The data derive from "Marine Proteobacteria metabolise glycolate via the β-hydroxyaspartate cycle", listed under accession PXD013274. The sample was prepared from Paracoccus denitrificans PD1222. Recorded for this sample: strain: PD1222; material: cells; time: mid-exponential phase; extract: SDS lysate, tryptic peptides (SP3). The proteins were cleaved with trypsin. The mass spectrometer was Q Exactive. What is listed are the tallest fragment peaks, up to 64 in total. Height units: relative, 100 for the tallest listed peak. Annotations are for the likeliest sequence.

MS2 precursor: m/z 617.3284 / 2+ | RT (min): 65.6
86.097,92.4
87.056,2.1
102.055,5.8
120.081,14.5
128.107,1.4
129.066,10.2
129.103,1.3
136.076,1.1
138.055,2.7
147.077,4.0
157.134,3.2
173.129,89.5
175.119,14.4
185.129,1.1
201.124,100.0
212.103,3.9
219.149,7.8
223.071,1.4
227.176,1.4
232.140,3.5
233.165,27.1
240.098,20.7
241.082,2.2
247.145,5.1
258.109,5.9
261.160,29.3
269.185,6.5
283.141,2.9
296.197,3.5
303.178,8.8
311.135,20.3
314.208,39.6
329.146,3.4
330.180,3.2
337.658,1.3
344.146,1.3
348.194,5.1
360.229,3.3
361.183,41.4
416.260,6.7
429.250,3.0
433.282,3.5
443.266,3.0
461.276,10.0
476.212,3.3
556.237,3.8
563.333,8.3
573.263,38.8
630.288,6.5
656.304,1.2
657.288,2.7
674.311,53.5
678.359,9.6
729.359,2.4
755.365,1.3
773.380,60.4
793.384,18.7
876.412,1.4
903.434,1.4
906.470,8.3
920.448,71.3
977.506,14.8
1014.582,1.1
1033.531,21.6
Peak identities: 175.119 -> y1 +R, 361.183 -> y3 +GE, 476.212 -> y4 +D, 573.263 -> y5 +P, 674.311 -> y6 +T, 337.658 -> y6²⁺, 773.380 -> y7 +V, 920.448 -> y8 +F, 1033.531 -> y9 +I, 201.124 -> b2 +SI, 314.208 -> b3 +I, 461.276 -> b4 +F, 556.237 -> y5-NH3, 656.304 -> y6-H2O, 657.288 -> y6-NH3, 329.146 -> y6-NH3²⁺, 755.365 -> y7-H2O, 296.197 -> b3-H2O, 443.266 -> b4-H2O, 173.129 -> a2, 433.282 -> a4, 219.149 -> int FV-CO, 227.176 -> int II, 233.165 -> int IF-CO, 247.145 -> int FV, 261.160 -> int IF, 330.180 -> int FVT-H2O, 348.194 -> int FVT, 360.229 -> int IFV, 86.097 -> imm L/I, 102.055 -> imm E, 120.081 -> imm F
Top candidate: SIIFVTPDGER
Match confidence: 99%
Not ruled out: none in contention
Calculated mass: 1232.6401 Da
Intensity explained: 80%
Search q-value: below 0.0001
Source protein: PfkB domain protein (Pden_2872, A1B612)
Position in protein: 122-132
Taxon: Paracoccus denitrificans
Order not shown by the fragments: S1-I2, G9-E10
Probably co-isolated: EQALDDFIAGR [z=2] - 232.140 -> y2, 258.109 -> b2, 303.178 -> y3, 416.260 -> y4, 563.333 -> y5, 678.359 -> y6, 793.384 -> y7, 906.470 -> y8, 977.506 -> y9